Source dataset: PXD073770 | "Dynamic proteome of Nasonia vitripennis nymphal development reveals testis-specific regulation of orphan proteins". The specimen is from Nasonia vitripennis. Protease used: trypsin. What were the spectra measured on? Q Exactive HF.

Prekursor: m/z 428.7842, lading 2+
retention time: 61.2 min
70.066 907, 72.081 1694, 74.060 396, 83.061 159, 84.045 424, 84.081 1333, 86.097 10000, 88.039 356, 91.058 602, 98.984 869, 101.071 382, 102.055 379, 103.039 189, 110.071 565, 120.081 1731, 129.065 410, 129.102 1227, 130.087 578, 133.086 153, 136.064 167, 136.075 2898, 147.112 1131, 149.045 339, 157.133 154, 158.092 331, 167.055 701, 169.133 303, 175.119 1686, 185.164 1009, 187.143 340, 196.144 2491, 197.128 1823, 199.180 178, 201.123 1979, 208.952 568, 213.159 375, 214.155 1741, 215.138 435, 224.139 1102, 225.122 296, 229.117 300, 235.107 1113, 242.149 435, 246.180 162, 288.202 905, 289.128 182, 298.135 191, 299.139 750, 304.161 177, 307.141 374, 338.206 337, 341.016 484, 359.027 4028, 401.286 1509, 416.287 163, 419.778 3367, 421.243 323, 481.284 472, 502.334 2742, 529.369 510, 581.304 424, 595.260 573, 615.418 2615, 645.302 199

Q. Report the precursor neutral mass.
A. Applying (m/z − 1.00728) × 2 yields 855.554 Da.

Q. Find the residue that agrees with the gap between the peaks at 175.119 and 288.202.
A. The difference is 113.083, which corresponds to leucine or isoleucine (L/I), residue mass 113.084.

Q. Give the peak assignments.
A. Imm-T = 74.060; Imm-Q-NH3 = 84.045; Imm-L/I = 86.097; a1 = 101.071; y1-NH3 = 158.092; y1 = 175.119; internal-LT-CO = 187.143; internal-LT-H2O = 197.128; a2 = 214.155; internal-LT = 215.138; b2-H2O = 224.139; b2-NH3 = 225.122; b2 = 242.149; y2 = 288.202; b3-NH3 = 338.206; y3 = 401.286; precursor-H2O++ = 419.778; y4 = 502.334; y5 = 615.418

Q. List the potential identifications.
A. QILTLLR
Certainty: 0.99

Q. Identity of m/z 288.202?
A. The annotation at m/z 288.202 is y2, which stands for the last 2 residues (LR), charge 1+.

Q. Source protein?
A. Importin N-terminal domain-containing protein (A0A7M7GBH0), residues 14 to 20.